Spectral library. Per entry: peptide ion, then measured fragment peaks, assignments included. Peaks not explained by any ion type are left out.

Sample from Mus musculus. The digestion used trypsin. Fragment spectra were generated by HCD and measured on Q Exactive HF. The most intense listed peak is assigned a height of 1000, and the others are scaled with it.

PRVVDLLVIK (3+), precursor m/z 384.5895
129.103 : 270 y1-H2O
130.086 : 273 y1-NH3
147.113 : 632 y1
177.119 : 31 b3^2
180.137 : 23 y3^2
201.125 : 25 internal DL-CO
227.176 : 59 internal LL
229.119 : 23 internal DL
236.679 : 30 y4^2
242.187 : 35 y2-H2O
254.161 : 181 b2
260.197 : 387 y2
284.166 : 416 b5^2
325.236 : 32 a3
326.245 : 64 internal LLV
342.203 : 62 internal DLL
353.229 : 164 b3
359.266 : 324 y3
441.273 : 31 internal VDLL
452.299 : 76 b4
472.350 : 252 y4
567.326 : 1000 b5
585.434 : 25 y5
680.411 : 484 b6
700.459 : 61 y6
793.497 : 140 b7
892.563 : 23 b8
ID confidence: 0.99

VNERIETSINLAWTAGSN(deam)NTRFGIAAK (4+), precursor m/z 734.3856
129.102 : 199 y1-H2O
130.087 : 112 y1-NH3
147.113 : 254 y1
159.092 : 578 W immonium
200.139 : 151 y2-H2O
218.150 : 147 y2
228.134 : 187 internal IN
289.186 : 130 y3
456.232 : 128 b8-H2O^2
489.282 : 215 y9^2
512.775 : 104 b9-H2O^2
546.794 : 98 y10^2
578.802 : 348 b10^2
618.822 : 525 y12^2
635.347 : 334 b11^2
654.340 : 759 y13^2
704.864 : 1000 y14^2
741.395 : 134 b6
789.396 : 220 y15-NH3^2
797.904 : 907 y15^2
833.423 : 479 y16^2
842.439 : 113 b7
889.964 : 96 y17^2
911.457 : 231 b8-H2O
929.469 : 334 b8
977.555 : 200 y9
1042.554 : 274 b9
1092.585 : 154 y10
1156.599 : 490 b10
1236.633 : 177 y12
1269.680 : 98 b11
1307.676 : 141 y13
1340.721 : 323 b12
ID confidence: 0.98

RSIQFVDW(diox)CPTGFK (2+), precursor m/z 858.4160
120.081 : 802 F immonium
129.102 : 794 y1-H2O
130.086 : 547 y1-NH3
147.113 : 1000 y1
294.180 : 503 y2
351.203 : 574 y3
485.286 : 275 b4
549.303 : 586 y5
632.348 : 180 b5
652.313 : 164 y6
703.425 : 154 a6
731.420 : 428 b6
829.411 : 154 b7-NH3
846.446 : 890 b7
849.415 : 515 parent-H2O^2
849.910 : 957 parent-NH3^2
853.366 : 208 y7-NH3
870.376 : 354 y7
985.412 : 196 y8
1064.515 : 296 b8
1139.534 : 390 a9
1167.530 : 750 b9
1365.630 : 212 b11
1422.649 : 496 b12
1541.716 : 218 y13-H2O
1569.718 : 254 b13
ID confidence: 0.90

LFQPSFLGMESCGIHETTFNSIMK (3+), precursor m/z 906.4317
101.071 : 1000 Q immonium
110.072 : 126 H immonium
120.081 : 672 F immonium
129.102 : 104 y1-H2O
147.113 : 151 y1
185.092 : 99 internal PS
233.165 : 814 a2
261.160 : 449 b2
276.134 : 239 internal FQ
278.154 : 256 y2
314.150 : 172 internal PSF-H2O
332.160 : 232 internal PSF
389.219 : 229 b3
445.246 : 103 internal PSFL
604.293 : 99 y10^2
840.426 : 89 y7
941.477 : 177 y8
942.921 : 404 y17^2
999.463 : 215 y18^2
1070.521 : 162 y9
1072.994 : 130 y19^2
1116.517 : 98 y20^2
1165.047 : 485 y21^2
1207.580 : 255 y10
1220.563 : 81 b22^2
1567.727 : 92 y14
ID confidence: 0.99

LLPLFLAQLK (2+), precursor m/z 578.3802
101.071 : 32 Q immonium
120.081 : 22 F immonium
129.102 : 50 y1-H2O
130.086 : 31 y1-NH3
147.113 : 80 y1
183.149 : 743 internal LP-CO
199.180 : 542 a2
200.103 : 25 internal AQ
211.144 : 459 internal LP
227.175 : 155 b2
233.166 : 25 internal LF-CO
260.196 : 59 y2
261.160 : 41 internal LF
313.187 : 59 internal LAQ
324.227 : 25 b3
358.212 : 156 internal PLF
370.246 : 35 y3-H2O
371.228 : 36 y3-NH3
388.256 : 70 y3
459.293 : 195 y4
460.256 : 35 internal FLAQ
465.295 : 532 y8^2
471.297 : 69 internal LPLF
542.334 : 60 internal PLFLA
572.377 : 238 y5
670.394 : 113 internal PLFLAQ
719.446 : 1000 y6
832.530 : 374 y7
929.583 : 508 y8
ID confidence: 0.99